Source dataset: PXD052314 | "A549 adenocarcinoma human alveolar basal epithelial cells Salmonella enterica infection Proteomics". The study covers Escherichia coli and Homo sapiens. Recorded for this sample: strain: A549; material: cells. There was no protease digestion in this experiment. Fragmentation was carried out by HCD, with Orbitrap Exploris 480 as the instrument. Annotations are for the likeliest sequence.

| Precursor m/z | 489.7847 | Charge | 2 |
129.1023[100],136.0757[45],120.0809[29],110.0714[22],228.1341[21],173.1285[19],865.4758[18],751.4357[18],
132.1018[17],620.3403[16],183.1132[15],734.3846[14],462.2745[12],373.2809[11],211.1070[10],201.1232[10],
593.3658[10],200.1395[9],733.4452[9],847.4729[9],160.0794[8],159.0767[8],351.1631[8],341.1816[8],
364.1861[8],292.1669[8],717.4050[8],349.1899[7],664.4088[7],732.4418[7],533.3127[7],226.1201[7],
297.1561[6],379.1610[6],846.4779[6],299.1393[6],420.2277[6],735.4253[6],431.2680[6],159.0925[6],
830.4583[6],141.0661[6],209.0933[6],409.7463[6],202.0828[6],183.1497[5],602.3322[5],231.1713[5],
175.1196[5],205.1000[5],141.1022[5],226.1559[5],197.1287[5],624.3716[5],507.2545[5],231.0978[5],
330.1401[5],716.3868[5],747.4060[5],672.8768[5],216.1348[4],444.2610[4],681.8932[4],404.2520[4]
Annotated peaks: 132.10 y1; 136.08 imm. Y; 200.14 a2; 211.11 b2-NH3; 228.13 b2; 297.16 b3-H2O; 330.14 internal NSAG; 349.19 internal GYK; 373.28 y3; 379.16 internal SAGY; 420.23 internal AGYK; 462.27 internal GYKI; 593.37 y5; 664.41 y6; 734.38 b7; 751.44 y7; 847.47 b8; 865.48 y8
Best candidate: INSAGYKIL (0.99)
PTMs: none
Bonds covered: 7 of 8
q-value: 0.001
Source protein: Protein Niban 2 (NIBAN2, Q96TA1)
Location: 117-125